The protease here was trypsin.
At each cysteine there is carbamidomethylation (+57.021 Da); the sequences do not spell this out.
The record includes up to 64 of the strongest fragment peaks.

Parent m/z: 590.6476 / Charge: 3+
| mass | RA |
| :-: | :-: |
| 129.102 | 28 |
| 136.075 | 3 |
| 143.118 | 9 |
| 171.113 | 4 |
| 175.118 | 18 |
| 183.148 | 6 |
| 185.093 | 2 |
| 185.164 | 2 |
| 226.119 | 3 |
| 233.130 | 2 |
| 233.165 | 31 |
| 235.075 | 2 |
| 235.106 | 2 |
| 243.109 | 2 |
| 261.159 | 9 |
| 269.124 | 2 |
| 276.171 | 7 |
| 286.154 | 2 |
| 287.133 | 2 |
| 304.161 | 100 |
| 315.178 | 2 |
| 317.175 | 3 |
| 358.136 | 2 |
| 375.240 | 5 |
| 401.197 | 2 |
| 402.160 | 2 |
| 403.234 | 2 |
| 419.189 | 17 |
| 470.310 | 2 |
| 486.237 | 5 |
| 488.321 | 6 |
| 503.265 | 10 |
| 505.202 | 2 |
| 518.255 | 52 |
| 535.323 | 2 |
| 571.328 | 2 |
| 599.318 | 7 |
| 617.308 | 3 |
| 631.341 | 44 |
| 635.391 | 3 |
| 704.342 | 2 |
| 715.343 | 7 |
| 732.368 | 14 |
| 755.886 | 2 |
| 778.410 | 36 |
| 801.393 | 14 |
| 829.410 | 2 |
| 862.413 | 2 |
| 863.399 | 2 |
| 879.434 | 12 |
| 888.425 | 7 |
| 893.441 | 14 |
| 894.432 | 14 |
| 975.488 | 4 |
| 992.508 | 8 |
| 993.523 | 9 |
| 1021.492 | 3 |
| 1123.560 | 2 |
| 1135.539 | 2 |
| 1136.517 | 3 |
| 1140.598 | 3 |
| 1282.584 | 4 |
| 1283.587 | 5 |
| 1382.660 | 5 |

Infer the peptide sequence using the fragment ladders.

Neutral precursor mass: 1768.921 Da, from m/z 590.6476 at charge 3+.

y series, read from the C-terminus, starting from water plus a proton (19.018):
y1 175.118: +156.100 = R
y2 304.161: +129.043 = E
y3 419.189: +115.028 = D
y4 518.255: +99.066 = V
y5 631.341: +113.086 = L/I
y6 778.410: +147.069 = F
y7 893.441: +115.031 = D
y8 1021.492: +128.051 = Q
y9 1135.539: +114.047 = N
The gap from the last y ion to the whole peptide (MH+) is 634.39, which corresponds to a gap, left open

b series, N-terminal end first, starting from the mass of a proton (1.007):
b2 261.159: +260.152 = a gap consistent with F + L/I
b4 488.321: +227.162 = a gap consistent with K + V
b5 635.391: +147.070 = F
b 992.508: +357.117 = a gap, left open

Result: [260.152][227.162]FNQDFLVDER, incomplete where a mass is shown. L = Leu or Ile.

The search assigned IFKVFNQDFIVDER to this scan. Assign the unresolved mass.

260.152: IF, 260.152 by calculation
227.162: KV, 227.163 by calculation
The whole peptide comes to 1768.915 Da, against 1768.921 measured.

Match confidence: confident, 99%
Annotated peaks: y1 at 175.118; a2 at 233.165; internal-NQ at 243.109; b2 at 261.159; internal-FK at 276.171; y2-H2O at 286.154; y2-NH3 at 287.133; y2 at 304.161; internal-NQD at 358.136; internal-FKV at 375.240; y3-NH3 at 402.160; y3 at 419.189; b4-H2O at 470.310; b4 at 488.321; internal-FNQD at 505.202; y4 at 518.255; y5 at 631.341; b5 at 635.391; y6 at 778.410; y7 at 893.441; b8-NH3 at 975.488; b8 at 992.508; y8 at 1021.492; y9 at 1135.539